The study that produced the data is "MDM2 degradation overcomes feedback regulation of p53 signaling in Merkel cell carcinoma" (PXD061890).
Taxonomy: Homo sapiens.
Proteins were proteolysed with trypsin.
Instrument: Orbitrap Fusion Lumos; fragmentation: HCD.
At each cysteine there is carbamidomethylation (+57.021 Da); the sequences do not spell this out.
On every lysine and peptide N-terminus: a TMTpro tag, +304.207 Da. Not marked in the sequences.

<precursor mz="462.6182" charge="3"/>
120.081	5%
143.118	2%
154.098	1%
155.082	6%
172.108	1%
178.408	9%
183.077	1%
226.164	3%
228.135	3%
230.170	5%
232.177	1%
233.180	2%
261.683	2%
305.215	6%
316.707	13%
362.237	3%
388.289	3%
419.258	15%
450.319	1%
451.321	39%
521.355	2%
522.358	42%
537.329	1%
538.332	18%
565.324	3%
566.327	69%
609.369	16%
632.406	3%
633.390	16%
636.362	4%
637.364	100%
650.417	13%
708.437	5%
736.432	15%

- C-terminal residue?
  K, lysine.

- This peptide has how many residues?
  Its length is 8 residues.

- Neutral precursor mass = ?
  The value is 1384.833 Da, the product of (m/z − 1.00728) and 3.

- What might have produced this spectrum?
  GGFAVQAK
Match probability: 99%

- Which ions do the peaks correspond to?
  imm F 120.08 | y1 2+ 226.16 | int(VQ) 228.14 | y2 2+ 261.68 | intact tag 305.22 | b1 362.24 | b2 419.26 | y1 451.32 | y2 522.36 | a3 538.33 | b3 566.33 | a4 609.37 | y3-H2O 632.41 | y3-NH3 633.39 | b4 637.36 | y3 650.42 | a5 708.44 | b5 736.43

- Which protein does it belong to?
  Ribosome biogenesis protein BRX1 homolog (BRIX1, Q8TDN6), residues 10 to 17.

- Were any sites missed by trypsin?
  No.

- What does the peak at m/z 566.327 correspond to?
  The annotation at m/z 566.327 is b3, which stands for the first 3 residues (GGF), charge 1+.

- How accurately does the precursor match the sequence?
  Calc. m/z 462.6181, error +0.3 ppm.